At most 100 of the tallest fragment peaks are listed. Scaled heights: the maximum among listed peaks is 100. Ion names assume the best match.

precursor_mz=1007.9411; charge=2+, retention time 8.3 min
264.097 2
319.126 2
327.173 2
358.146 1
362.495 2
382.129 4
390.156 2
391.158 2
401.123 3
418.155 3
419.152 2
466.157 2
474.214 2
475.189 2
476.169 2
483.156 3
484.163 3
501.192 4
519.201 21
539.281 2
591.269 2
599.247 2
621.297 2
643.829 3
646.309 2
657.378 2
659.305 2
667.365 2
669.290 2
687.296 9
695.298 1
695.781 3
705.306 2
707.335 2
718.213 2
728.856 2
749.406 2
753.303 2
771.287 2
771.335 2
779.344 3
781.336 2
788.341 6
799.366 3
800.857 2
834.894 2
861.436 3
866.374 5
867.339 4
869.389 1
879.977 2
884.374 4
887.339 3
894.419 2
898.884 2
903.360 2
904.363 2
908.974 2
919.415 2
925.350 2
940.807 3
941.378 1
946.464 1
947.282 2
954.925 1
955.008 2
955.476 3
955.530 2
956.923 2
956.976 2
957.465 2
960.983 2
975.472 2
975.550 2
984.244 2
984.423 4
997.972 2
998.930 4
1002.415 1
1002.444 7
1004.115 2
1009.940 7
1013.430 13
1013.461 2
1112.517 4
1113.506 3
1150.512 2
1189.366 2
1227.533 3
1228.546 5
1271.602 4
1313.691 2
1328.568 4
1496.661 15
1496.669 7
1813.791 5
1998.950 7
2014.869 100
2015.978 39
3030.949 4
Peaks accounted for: 591.269 y_5, 779.344 y_7, 866.374 y_8, 1013.430 y_9, 1112.517 y_10, 1227.533 y_11, 1328.568 y_12, 1496.669 y_14, 799.366 y_15^2+, 1813.791 y_17, 418.155 b_4, 519.201 b_5, 687.296 b_7, 788.341 b_8, 903.360 b_9, 1002.444 b_10, 898.884 y_17-17^2+, 501.192 b_5-18, 669.290 b_7-18, 984.423 b_10-18, 998.930 p-18^2+, 2014.869 p, 904.363 b_9 isotope
Suggested sequence: [Carbamidomethyl]-GSSETPATDVFSSTEEGEK
Conf.: leaning, 75%
Measured neutral mass: 2013.868 Da

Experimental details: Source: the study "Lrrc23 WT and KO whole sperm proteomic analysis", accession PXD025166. Organism of origin: Mus musculus. The digesting enzyme was trypsin. These spectra were measured on timsTOF Pro.